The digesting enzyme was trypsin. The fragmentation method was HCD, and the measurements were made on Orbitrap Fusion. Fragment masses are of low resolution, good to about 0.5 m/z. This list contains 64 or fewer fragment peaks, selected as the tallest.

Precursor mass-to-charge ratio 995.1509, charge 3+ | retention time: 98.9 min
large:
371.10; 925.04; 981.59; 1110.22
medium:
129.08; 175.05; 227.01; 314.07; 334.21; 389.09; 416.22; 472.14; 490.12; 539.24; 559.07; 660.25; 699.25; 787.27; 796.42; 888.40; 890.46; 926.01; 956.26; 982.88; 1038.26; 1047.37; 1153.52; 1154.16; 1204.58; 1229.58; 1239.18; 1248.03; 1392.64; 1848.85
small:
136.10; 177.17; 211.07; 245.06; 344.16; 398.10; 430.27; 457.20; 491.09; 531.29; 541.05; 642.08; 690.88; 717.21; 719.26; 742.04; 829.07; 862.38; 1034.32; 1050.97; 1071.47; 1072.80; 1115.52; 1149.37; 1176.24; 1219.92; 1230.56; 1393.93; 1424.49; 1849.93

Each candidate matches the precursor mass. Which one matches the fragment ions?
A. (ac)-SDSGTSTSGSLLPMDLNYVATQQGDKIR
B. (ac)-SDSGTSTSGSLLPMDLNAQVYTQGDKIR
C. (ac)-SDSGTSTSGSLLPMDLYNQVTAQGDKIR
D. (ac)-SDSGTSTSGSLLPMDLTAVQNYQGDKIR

It is C, (ac)-SDSGTSTSGSLLPMDLYNQVTAQGDKIR. The b and y ions that match come to 16 for A, 16 for B, 19 for C and 15 for D.

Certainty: confident
Annotation: 136.10 Imm-Y, 175.05 y1, 227.01 b2-H2O, 245.06 b2, 314.07 b3-H2O, 371.10 b4-H2O, 389.09 b4, 416.22 y3, 472.14 b5-H2O, 490.12 b5, 491.09 b5 isotope, 531.29 y4, 541.05 y14³⁺, 559.07 b6-H2O, 660.25 b7-H2O, 787.27 y7 or b16-H2O²⁺, 796.42 b16²⁺, 888.40 y8, 925.04 y16²⁺, 981.59 y17²⁺, 1038.26 y18²⁺, 1110.22 y20²⁺, 1115.52 y10, 1153.52 y21²⁺, 1204.58 y22²⁺ or a13, 1229.58 y11, 1230.56 y11 isotope, 1248.03 y23²⁺, 1392.64 y12, 1848.85 y16, 1849.93 y16 isotope